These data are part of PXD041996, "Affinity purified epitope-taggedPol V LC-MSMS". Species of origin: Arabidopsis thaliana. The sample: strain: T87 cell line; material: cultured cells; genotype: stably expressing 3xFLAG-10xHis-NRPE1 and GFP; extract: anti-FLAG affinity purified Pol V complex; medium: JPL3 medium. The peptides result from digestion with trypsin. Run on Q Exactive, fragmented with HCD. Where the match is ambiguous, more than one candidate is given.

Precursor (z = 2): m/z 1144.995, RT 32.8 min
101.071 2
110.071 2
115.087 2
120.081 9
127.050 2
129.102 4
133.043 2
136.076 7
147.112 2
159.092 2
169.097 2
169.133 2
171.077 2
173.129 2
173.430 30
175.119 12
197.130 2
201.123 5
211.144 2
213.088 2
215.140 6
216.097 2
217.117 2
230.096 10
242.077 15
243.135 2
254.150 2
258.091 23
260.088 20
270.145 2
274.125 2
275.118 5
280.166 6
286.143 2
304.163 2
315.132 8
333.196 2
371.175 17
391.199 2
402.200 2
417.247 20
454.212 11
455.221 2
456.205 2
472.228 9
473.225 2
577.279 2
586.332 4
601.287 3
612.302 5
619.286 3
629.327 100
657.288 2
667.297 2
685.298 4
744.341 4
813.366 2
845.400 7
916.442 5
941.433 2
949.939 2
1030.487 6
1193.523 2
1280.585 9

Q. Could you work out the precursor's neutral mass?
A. Evaluating 2 × (m/z − 1.00728) gives 2287.975 Da.

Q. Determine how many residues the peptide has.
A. Its length is 20 residues.

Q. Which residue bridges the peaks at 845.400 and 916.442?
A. A difference of 71.042 is observed; it matches alanine (A), residue mass 71.037.

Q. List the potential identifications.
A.
- GSDMPC(cam)LTFSYNATDPDLER (0.99)

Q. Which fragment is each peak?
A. immonium F 120.081 | b2-18 127.050 | immonium C(cam) 133.043 | immonium Y 136.076 | y1 175.119 | internal LT-18 197.130 | internal DP 213.088 | internal LT 215.140 | internal PC(cam)-28 230.096 | b3-18 242.077 | internal LE 243.135 | internal PC(cam) 258.091 | b3 260.088 | internal C(cam)L 274.125 | y2 304.163 | internal PC(cam)L 371.175 | y3 417.247 | y5-17 612.302 | y5 629.327 | y7 845.400 | y8 916.442 | y16-17^2 941.433 | y16^2 949.939 | y9 1030.487 | y11 1280.585

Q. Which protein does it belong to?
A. DNA-directed RNA polymerase V subunit 1 (NRPE1, Q5D869), residues 1000 to 1019 (shared; other genes: 5).

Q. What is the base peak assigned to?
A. The peak at m/z 629.327 is assigned to y5, which represents the last 5 residues (PDLER), charge 1+.